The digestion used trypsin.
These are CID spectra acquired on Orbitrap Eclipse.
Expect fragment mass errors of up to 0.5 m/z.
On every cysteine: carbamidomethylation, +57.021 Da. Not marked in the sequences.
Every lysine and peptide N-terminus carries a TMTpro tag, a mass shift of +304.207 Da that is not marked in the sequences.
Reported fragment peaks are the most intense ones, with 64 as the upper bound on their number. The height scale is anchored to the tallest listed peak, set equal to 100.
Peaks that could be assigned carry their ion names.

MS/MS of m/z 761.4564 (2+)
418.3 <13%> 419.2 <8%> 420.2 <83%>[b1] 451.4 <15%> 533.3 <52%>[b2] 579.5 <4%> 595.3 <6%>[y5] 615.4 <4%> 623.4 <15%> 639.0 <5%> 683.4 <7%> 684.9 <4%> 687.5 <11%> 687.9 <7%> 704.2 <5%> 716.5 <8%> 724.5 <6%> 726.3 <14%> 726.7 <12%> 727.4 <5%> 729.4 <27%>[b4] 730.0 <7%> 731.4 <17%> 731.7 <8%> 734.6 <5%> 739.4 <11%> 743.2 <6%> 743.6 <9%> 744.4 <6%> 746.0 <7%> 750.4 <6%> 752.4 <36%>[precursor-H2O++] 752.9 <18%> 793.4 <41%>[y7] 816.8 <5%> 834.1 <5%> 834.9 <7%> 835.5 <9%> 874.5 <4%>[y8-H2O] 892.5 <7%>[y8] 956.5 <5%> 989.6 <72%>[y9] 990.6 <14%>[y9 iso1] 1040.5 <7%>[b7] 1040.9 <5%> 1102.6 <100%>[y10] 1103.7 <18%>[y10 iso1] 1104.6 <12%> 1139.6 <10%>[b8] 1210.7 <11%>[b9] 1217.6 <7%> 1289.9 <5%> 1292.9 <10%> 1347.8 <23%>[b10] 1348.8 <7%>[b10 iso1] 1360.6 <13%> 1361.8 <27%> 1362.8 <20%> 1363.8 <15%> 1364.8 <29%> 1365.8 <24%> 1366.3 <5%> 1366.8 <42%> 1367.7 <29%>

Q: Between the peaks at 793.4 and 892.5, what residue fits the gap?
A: gap=99.1; residue=valine (V); residue mass=99.1

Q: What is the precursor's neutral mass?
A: Mass (neutral) 1520.898 Da, computed as (m/z − 1.00728) × 2.

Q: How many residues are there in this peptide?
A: Peptide length = 11 residues.

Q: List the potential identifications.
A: DLPVPTIVAHR [high, 99%]

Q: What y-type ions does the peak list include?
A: y5, y7, y8, y9 and y10.

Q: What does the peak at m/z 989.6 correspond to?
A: The signal at m/z 989.6 is annotated y9: the last 9 residues (PVPTIVAHR), charge 1+.

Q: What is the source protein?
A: glycerophosphodiester phosphodiesterase (KY5_1352c, A0A291Q3N0), residues 57 to 67.